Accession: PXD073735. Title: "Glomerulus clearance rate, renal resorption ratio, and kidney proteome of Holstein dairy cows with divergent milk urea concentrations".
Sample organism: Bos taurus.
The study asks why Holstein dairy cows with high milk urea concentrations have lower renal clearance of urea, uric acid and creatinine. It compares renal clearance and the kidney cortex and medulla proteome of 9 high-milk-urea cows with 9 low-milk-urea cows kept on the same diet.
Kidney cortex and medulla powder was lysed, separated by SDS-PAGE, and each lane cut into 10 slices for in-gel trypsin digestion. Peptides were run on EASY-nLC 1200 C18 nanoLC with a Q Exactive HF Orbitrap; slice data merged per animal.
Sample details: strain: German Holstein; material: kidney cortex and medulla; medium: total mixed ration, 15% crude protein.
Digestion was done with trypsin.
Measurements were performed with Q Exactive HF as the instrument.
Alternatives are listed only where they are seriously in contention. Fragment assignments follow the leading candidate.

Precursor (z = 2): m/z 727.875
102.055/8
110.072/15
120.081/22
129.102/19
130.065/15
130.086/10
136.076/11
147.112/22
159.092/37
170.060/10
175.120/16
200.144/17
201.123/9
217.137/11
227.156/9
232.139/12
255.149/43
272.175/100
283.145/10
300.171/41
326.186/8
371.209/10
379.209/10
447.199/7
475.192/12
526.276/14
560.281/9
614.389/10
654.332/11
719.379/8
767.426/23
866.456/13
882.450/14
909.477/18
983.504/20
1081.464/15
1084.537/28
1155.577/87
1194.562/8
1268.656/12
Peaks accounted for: 175.120 (y1+ +R) | 232.139 (y2+ +G) | 379.209 (y3+ +F) | 526.276 (y4+ +F) | 654.332 (y5+ +Q) | 767.426 (y6+ +L) | 882.450 (y7+ +D) | 983.504 (y8+ +T) | 1084.537 (y9+ +T) | 1155.577 (y10+ +A) | 1268.656 (y11+ +L) | 300.171 (b2+ +WL) | 371.209 (b3+ +A) | 272.175 (a2+) | 120.081 (imm. F) | 159.092 (imm. W)
Interpretation: WLATTDLQFFGR
Confidence: 99%
Lower-ranked matches: none found
Molecular formula: C69H99N17O18
Calculated mass: 1453.7354 Da
Source protein: Catechol O-methyltransferase (COMT, A7MBI7)
Taxon: Bos taurus
Neutral mass: 1453.735 Da
Order taken from the database: none